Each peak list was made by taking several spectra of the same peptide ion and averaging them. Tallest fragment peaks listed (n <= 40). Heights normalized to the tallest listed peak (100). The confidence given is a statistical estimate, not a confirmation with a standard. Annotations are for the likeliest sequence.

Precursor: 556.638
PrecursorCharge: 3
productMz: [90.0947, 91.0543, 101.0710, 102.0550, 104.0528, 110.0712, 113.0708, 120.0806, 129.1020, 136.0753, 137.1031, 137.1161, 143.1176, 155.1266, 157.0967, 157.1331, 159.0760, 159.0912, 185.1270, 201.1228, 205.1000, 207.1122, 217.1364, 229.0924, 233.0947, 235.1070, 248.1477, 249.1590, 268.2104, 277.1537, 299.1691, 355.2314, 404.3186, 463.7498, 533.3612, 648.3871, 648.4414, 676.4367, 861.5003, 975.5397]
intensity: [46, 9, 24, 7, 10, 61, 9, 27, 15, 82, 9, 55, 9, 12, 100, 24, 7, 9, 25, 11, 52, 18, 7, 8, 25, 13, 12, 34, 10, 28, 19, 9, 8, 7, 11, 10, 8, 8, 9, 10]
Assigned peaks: 155.1266: y1 +K[Label:13C(6)15N(2)] | 268.2104: y2 +L | 404.3186: y3 +K[Label:13C(6)15N(2)] | 533.3612: y4 +E | 648.3871: y5 +D | 861.5003: y8 +GGV | 975.5397: y9 +N | 233.0947: b2 +TM | 137.1161: y1-H2O | 205.1000: a2 | 229.0924: int NGG | 299.1691: int AIN | 102.0550: immonium E | 104.0528: immonium M | 136.0753: immonium Y
Proposed sequence: TMLYAINGGVDEK[Label:13C(6)15N(2)]LK[Label:13C(6)15N(2)]
Match confidence: 0.99
Formula: C61[13C]12H122N14[15N]4O23S; Bonds covered: 8 of 14; Protein match: Formate acetyltransferase 1 (pflB, P09373); Organism: Escherichia coli; Order not fixed by the main ion series: T1-M2, L3-I6, G8-V10

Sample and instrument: Taxon: Escherichia coli. The technique used to fragment the peptides was HCD.